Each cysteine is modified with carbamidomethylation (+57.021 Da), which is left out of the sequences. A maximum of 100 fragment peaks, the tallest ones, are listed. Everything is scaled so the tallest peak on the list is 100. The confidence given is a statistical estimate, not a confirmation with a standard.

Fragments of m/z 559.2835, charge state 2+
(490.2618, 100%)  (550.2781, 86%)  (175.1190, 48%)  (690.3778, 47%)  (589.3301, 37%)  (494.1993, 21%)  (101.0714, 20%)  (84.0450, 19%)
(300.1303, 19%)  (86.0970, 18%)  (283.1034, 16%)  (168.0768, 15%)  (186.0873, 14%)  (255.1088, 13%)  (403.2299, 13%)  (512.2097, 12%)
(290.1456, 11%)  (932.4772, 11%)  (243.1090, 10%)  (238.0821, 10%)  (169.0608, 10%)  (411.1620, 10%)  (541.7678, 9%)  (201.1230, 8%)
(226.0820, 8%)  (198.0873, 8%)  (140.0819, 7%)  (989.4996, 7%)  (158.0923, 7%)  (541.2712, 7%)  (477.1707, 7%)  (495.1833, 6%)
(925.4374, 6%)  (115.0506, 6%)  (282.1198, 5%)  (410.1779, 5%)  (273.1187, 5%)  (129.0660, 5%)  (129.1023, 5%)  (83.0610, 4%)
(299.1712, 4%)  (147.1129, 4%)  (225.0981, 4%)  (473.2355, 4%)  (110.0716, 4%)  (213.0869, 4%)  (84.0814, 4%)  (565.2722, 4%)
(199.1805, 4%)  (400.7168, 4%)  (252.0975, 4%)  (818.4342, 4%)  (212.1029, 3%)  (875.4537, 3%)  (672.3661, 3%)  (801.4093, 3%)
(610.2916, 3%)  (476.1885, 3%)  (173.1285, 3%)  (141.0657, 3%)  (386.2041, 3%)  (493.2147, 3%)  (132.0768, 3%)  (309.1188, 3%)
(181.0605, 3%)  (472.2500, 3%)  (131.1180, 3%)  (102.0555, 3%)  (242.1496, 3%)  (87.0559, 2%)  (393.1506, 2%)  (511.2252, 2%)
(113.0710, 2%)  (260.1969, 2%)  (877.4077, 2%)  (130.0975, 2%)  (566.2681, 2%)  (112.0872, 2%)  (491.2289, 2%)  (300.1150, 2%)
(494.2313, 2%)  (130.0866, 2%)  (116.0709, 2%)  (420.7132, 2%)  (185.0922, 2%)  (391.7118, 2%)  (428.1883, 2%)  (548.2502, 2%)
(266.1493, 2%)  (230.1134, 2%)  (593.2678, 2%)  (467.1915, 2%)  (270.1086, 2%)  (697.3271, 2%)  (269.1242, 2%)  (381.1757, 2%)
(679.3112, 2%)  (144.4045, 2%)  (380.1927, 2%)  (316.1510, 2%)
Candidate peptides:
- QGGGQTVSLDR | 0.99
Elemental formula: C44H76N16O18; Theoretical neutral mass: 1116.5523 Da; Bond coverage: 10 of 10; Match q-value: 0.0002; Source protein: Metalloendopeptidase (LOC115580127, A0A671UHR6); Position in protein: 148-158; Protein's organism: Sparus aurata; Observed mass: 1116.552 Da
Matched peaks: {"490.2618": "y4", "550.2781": "parent-H2O++", "175.1190": "y1", "690.3778": "y6", "589.3301": "y5", "101.0714": "a1", "84.0450": "imm(Q-NH3)", "300.1303": "b4", "86.0970": "imm(L/I)", "283.1034": "b4-NH3", "168.0768": "b2-H2O", "186.0873": "b2", "403.2299": "y3", "512.2097": "b6-NH3", "290.1456": "y2", "932.4772": "y9", "243.1090": "b3", "169.0608": "b2-NH3", "411.1620": "b5-NH3", "201.1230": "internal-TV", "226.0820": "b3-NH3", "989.4996": "y10", "158.0923": "a2", "925.4374": "b10-H2O", "115.0506": "internal-GG", "282.1198": "b4-H2O", "410.1779": "b5-H2O", "273.1187": "y2-NH3", "225.0981": "b3-H2O", "473.2355": "y4-NH3", "400.7168": "y7-H2O++", "818.4342": "y7", "212.1029": "internal-QT-H2O", "875.4537": "y8", "672.3661": "y6-H2O", "801.4093": "y7-NH3", "610.2916": "b7-H2O", "173.1285": "internal-TV-CO", "386.2041": "y3-NH3", "472.2500": "y4-H2O", "87.0559": "internal-GG-CO", "511.2252": "b6-H2O", "112.0872": "imm(R-NH3)", "428.1883": "b5", "230.1134": "internal-QT", "697.3271": "b8-H2O", "316.1510": "internal-SLD"}

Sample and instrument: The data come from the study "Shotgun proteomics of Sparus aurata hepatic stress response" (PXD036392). organism=Sparus aurata. The sample: material: liver; trial: hypoxia; time: 48 h. Digestion was done with trypsin. Instrument of acquisition: Q Exactive.